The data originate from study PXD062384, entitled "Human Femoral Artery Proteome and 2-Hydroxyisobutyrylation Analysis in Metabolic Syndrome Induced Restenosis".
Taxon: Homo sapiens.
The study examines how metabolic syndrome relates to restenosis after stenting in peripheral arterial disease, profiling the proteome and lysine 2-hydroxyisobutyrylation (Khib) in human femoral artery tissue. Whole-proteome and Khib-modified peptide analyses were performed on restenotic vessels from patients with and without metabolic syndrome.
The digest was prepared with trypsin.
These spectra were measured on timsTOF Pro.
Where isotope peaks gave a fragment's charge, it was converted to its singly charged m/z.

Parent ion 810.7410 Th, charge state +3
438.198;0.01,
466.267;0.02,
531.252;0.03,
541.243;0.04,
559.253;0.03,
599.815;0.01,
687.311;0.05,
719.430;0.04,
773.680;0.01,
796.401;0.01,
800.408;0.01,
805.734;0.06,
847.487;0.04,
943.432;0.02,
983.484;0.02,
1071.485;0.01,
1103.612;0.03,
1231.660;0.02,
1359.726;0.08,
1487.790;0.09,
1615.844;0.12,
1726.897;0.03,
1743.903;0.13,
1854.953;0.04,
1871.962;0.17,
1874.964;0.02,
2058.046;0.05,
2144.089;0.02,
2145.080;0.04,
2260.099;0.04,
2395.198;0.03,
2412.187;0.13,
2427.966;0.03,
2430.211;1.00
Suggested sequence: GLN[Deamidated]SWQQQQQQQQQPRPPPR - 95%
PTMs: deamidation on N3
Chemical formula: C103H160N36O33
Matched intensity: 83%
Backbone bonds with an ion: 12 of 19
Protein's organism: Homo sapiens
Neutral mass: 2429.201 Da
Ion assignments: b5-H2O = 541.243, b5 = 559.253, b6 = 687.311, y6 = 719.430, y7 = 847.487, b8 = 943.432, b9 = 1071.485, y9 = 1103.612, y10 = 1231.660, y11 = 1359.726, y12 = 1487.790, y13 = 1615.844, y14-NH3 = 1726.897, y14 = 1743.903, y15-NH3 = 1854.953, y15 = 1871.962, y16 = 2058.046, y17 = 2145.080, y18 = 2260.099, precursor = 2430.211